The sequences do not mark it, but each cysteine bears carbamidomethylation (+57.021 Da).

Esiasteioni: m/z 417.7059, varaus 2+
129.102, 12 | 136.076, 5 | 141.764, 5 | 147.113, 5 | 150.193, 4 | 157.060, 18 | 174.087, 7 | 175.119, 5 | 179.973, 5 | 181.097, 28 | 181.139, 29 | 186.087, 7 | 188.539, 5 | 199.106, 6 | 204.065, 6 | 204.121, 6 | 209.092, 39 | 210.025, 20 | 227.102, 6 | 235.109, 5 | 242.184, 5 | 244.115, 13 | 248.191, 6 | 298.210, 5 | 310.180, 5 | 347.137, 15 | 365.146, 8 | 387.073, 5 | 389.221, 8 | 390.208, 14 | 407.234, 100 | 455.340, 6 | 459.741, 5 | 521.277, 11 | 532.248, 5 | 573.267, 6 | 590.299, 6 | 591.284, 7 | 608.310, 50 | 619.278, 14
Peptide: EPSNPER[+6.0201] - secure
Elemental formula: C27[13C]6H53N11O14; Calculated monoisotopic mass: 833.3975 Da; Precursor mass error: -0.3 ppm; Explained intensity: 54%; Bonds covered: 5 of 6; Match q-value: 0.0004; Protein match: Eukaryotic translation initiation factor 4B (EIF4B, P23588); Protein positions: 129-135; Taxon: Homo sapiens
Assigned peaks: 407.234 = y3, 608.310 = y5, 209.092 = b2-H2O, 181.139 = y1, 390.208 = y3-NH3, 521.277 = y4, 389.221 = y3-H2O, 591.284 = y5-NH3, 590.299 = y5-H2O, 199.106 = a2, 227.102 = b2, 310.180 = y2

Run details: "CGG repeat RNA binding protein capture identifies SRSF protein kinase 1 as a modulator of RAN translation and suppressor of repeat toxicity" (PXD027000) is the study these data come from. The material is from Homo sapiens. Sample conditions: strain: HEK293T; material: cells; extract: FLAG pull-down of PP7-tagged RNA. Proteins were cut into peptides with trypsin. The mass spectrometer used was Orbitrap Fusion, with HCD as the fragmentation method.